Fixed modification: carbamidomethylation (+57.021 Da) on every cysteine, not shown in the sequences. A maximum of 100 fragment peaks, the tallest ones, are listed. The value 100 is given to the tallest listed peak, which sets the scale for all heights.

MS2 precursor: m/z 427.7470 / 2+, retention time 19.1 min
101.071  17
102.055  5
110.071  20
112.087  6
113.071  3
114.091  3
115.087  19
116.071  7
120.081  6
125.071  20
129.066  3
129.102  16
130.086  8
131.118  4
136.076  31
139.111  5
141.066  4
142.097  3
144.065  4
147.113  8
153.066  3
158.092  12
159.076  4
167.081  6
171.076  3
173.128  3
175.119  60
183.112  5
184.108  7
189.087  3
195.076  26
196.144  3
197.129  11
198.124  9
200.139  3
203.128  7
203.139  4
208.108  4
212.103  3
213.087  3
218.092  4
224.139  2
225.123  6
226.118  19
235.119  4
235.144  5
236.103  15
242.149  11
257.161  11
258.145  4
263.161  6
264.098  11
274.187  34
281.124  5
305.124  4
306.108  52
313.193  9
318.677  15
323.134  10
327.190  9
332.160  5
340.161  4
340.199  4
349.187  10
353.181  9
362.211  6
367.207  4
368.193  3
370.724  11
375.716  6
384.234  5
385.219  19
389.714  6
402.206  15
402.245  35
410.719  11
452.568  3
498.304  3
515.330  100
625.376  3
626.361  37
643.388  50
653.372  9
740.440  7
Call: NPQLQVR - very strong, 99%
Formula: C36H63N13O11; Error: +2.9 ppm; Backbone bonds with an ion: 6 of 6; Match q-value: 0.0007; Source protein: Inter-alpha-trypsin inhibitor heavy chain 4 (ITIH4, A0A3Q2H3F6); Position in protein: 843-849; Measured neutral mass: 853.479 Da; Residues the ladder does not order: none
Fragment ions: 101.07 [Q immonium]; 112.09 [R-NH3 immonium]; 158.09 [y1-NH3]; 175.12 [y1]; 184.11 [a2]; 195.08 [b2-NH3]; 198.12 [int. PQ-CO]; 212.10 [b2]; 226.12 [int. PQ]; 242.15 [int. QL]; 257.16 [y2-NH3]; 274.19 [y2]; 323.13 [b3-NH3]; 340.16 [b3]; 362.21 [y6-NH3++]; 370.72 [y6++]; 384.23 [y3-H2O]; 385.22 [y3-NH3]; 402.25 [y3]; 498.30 [y4-NH3]; 515.33 [y4]; 626.36 [y5-NH3]; 643.39 [y5]; 740.44 [y6]

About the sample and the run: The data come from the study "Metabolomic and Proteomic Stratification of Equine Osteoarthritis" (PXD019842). The sample analysed here came from Equus caballus. Synovial fluid treated with hyaluronidase and filtered; native or ProteoMiner-depleted; trypsin (plus Lys-C for depleted) digestion; nanoLC Q Exactive, 60, 90 or 120 min gradients. Conditions of this sample: material: synovial fluid; extract: ProteoMiner depleted. Digest: trypsin. The spectra were recorded on Q Exactive.